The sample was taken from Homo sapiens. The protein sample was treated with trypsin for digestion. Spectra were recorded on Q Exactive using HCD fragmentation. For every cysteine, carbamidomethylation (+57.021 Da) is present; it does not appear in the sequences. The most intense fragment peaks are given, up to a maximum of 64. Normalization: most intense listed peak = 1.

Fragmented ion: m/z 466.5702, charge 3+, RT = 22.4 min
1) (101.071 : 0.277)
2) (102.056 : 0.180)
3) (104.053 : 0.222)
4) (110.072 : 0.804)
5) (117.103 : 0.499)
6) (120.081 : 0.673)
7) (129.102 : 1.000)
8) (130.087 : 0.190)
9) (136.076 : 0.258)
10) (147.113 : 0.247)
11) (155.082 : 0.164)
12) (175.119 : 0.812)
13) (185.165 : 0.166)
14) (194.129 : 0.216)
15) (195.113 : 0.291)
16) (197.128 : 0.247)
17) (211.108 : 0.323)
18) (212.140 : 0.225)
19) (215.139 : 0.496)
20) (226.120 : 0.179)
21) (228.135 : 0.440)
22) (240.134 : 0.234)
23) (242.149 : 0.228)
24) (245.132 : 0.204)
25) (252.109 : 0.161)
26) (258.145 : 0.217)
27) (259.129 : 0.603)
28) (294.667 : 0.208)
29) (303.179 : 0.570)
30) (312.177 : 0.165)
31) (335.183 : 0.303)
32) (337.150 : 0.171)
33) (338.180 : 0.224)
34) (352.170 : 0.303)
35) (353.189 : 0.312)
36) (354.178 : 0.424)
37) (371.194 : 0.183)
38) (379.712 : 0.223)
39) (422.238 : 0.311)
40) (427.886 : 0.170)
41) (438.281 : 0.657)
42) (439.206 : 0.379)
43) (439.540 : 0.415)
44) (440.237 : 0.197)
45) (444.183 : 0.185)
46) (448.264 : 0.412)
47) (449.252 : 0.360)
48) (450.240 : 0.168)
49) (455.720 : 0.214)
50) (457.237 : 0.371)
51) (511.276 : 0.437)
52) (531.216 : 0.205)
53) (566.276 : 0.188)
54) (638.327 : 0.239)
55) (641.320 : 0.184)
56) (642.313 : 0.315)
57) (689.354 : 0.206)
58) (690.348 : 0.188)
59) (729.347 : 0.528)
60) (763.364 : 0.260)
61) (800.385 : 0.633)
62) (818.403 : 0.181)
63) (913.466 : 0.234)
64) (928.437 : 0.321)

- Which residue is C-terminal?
  Arginine, i.e. R.

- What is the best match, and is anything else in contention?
  VQELQASMAQHR
Conf.: firm, 99%

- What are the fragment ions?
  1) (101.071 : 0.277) imm. Q
2) (102.056 : 0.180) imm. E
3) (104.053 : 0.222) imm. M
4) (110.072 : 0.804) imm. H
5) (117.103 : 0.499) unknown
6) (120.081 : 0.673) unknown
7) (129.102 : 1.000) unknown
8) (130.087 : 0.190) unknown
9) (136.076 : 0.258) unknown
10) (147.113 : 0.247) unknown
11) (155.082 : 0.164) unknown
12) (175.119 : 0.812) y1
13) (185.165 : 0.166) unknown
14) (194.129 : 0.216) unknown
15) (195.113 : 0.291) unknown
16) (197.128 : 0.247) unknown
17) (211.108 : 0.323) b2-NH3
18) (212.140 : 0.225) unknown
19) (215.139 : 0.496) unknown
20) (226.120 : 0.179) unknown
21) (228.135 : 0.440) b2
22) (240.134 : 0.234) unknown
23) (242.149 : 0.228) unknown
24) (245.132 : 0.204) unknown
25) (252.109 : 0.161) unknown
26) (258.145 : 0.217) unknown
27) (259.129 : 0.603) unknown
28) (294.667 : 0.208) unknown
29) (303.179 : 0.570) unknown
30) (312.177 : 0.165) y2
31) (335.183 : 0.303) unknown
32) (337.150 : 0.171) unknown
33) (338.180 : 0.224) unknown
34) (352.170 : 0.303) unknown
35) (353.189 : 0.312) unknown
36) (354.178 : 0.424) unknown
37) (371.194 : 0.183) QEL internal
38) (379.712 : 0.223) unknown
39) (422.238 : 0.311) unknown
40) (427.886 : 0.170) unknown
41) (438.281 : 0.657) unknown
42) (439.206 : 0.379) unknown
43) (439.540 : 0.415) unknown
44) (440.237 : 0.197) y3
45) (444.183 : 0.185) unknown
46) (448.264 : 0.412) unknown
47) (449.252 : 0.360) unknown
48) (450.240 : 0.168) unknown
49) (455.720 : 0.214) y8-H2O(2+)
50) (457.237 : 0.371) unknown
51) (511.276 : 0.437) y4
52) (531.216 : 0.205) unknown
53) (566.276 : 0.188) unknown
54) (638.327 : 0.239) unknown
55) (641.320 : 0.184) unknown
56) (642.313 : 0.315) y5
57) (689.354 : 0.206) unknown
58) (690.348 : 0.188) unknown
59) (729.347 : 0.528) y6
60) (763.364 : 0.260) unknown
61) (800.385 : 0.633) y7
62) (818.403 : 0.181) unknown
63) (913.466 : 0.234) unknown
64) (928.437 : 0.321) y8

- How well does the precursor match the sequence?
  From the calculated m/z, 466.5700, an error of +0.5 ppm follows.

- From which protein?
  Pleckstrin homology-like domain family B member 3 (PHLDB3, Q6NSJ2), residues 264 to 275.

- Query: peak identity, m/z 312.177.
  Ion y2 is the peak at m/z 312.177: the last 2 residues (HR), charge 1+.

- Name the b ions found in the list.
  b2.